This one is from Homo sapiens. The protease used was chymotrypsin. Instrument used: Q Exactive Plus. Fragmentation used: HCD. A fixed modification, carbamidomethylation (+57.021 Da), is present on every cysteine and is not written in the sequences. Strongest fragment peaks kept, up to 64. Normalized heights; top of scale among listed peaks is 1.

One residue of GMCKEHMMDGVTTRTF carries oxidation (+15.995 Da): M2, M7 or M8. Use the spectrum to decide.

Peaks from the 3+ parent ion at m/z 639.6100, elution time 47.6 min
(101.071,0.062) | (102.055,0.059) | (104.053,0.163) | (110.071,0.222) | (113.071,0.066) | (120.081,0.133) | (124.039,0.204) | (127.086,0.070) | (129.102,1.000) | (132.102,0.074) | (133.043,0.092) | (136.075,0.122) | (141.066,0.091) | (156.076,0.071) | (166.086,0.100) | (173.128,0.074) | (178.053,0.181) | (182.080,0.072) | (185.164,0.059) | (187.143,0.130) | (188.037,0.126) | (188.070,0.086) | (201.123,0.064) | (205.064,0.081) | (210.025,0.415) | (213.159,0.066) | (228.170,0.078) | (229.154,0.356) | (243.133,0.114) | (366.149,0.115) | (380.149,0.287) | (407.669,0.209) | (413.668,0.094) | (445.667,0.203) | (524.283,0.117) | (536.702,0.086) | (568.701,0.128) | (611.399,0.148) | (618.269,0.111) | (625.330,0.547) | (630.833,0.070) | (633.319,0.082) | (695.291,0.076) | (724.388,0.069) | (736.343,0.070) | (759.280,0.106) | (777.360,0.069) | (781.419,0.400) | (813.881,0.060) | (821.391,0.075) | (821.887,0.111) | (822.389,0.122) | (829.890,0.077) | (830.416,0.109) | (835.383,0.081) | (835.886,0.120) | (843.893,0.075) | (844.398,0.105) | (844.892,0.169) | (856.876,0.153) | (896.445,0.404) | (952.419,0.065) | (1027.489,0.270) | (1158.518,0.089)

The observation of b6^2 at 380.149, b6 at 759.280 and y14^2 at 856.876 is consistent with M2 and inconsistent with M7. M2 fits b6^2 at 380.149, b7^2 at 445.667 and y9 at 1027.489; the alternative, M8, fails to. M2 is the modified position, so the peptide reads GM(ox)CKEHMMDGVTTRTF.

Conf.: almost certain
Ions assigned:
102.055: imm E
104.053: imm M
110.071: imm H
120.081: imm F
133.043: imm C(cam)
141.066: b2-64
166.086: y1
205.064: b2
380.149: b6^2
445.667: b7^2
524.283: y4
568.701: b9^2
625.330: y5
695.291: b6-64
724.388: y6
759.280: b6
781.419: y7
856.876: y14^2
896.445: y8
1027.489: y9
1158.518: y10